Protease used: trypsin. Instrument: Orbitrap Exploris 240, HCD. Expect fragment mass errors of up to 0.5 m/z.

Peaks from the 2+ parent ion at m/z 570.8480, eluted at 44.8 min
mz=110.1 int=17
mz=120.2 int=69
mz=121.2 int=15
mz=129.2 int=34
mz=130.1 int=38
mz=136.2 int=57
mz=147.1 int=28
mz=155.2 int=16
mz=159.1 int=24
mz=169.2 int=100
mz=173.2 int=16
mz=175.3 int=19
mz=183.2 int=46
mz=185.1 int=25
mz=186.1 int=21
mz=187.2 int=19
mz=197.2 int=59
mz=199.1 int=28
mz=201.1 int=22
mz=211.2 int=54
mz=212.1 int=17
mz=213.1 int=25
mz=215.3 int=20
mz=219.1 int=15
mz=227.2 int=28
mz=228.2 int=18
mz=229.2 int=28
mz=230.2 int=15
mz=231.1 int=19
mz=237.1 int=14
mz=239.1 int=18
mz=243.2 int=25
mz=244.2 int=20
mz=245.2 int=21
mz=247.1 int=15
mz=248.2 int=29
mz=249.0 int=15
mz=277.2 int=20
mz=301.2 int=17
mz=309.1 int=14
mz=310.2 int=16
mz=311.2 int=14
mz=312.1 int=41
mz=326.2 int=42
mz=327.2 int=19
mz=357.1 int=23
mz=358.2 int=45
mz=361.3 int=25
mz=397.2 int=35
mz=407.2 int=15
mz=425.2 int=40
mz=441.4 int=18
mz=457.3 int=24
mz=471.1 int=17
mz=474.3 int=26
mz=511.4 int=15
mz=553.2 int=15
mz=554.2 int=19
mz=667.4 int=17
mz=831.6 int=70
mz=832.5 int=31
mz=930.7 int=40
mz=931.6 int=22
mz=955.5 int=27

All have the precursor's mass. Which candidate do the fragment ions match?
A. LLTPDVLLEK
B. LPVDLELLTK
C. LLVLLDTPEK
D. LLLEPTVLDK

It is B, LPVDLELLTK. Matches (b and y ions) = 5 for A, 10 for B, 5 for C and 4 for D.

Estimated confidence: near certain
Fragment annotation:
129.2,y1-H2O
130.1,y1-NH3
147.1,y1
183.2,a2
211.2,b2
248.2,y2
310.2,b3
361.3,y3
407.2,b4-H2O
425.2,b4
474.3,y4
667.4,b6
831.6,y7
832.5,y7 isotope
930.7,y8
931.6,y8 isotope